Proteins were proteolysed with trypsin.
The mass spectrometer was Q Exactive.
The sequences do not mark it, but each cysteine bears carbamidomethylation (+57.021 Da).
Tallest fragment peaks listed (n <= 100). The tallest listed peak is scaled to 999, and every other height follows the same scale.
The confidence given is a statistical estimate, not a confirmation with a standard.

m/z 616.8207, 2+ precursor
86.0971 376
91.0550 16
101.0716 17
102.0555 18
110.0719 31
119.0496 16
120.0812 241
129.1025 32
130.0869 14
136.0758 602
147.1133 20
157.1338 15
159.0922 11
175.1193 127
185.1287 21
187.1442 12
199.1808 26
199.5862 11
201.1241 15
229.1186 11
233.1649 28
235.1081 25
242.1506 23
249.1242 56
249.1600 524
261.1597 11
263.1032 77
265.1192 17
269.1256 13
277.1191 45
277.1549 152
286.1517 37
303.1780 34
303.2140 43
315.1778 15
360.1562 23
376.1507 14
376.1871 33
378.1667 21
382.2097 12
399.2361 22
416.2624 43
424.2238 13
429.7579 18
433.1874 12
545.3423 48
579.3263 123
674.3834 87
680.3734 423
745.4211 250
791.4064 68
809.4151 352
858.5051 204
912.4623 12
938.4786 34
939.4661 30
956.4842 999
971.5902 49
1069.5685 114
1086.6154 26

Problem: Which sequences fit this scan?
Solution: YLFETYLQR
Chance of being right: 0.99

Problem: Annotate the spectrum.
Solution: 175.1193: y1 | 303.1780: y2 | 416.2624: y3 | 579.3263: y4 | 680.3734: y5 | 809.4151: y6 | 956.4842: y7 | 1069.5685: y8 | 277.1549: b2 | 424.2238: b3 | 286.1517: y2-NH3 | 399.2361: y3-NH3 | 791.4064: y6-H2O | 938.4786: y7-H2O | 939.4661: y7-NH3 | 249.1600: a2 | 233.1649: internal LF-CO | 242.1506: internal LQ | 249.1242: internal FE-CO | 261.1597: internal LF | 265.1192: internal TY | 277.1191: internal FE | 360.1562: internal FET-H2O | 378.1667: internal FET | 86.0971: imm(L/I) | 101.0716: imm(Q) | 102.0555: imm(E) | 120.0812: imm(F) | 136.0758: imm(Y)
Probable second peptide in the scan: FDILAEIEKR (2+), giving 263.1032: b2 | 303.2140: y2 | 376.1871: b3 | 545.3423: y4 | 674.3834: y5 | 745.4211: y6 | 858.5051: y7 | 971.5902: y8 | 1086.6154: y9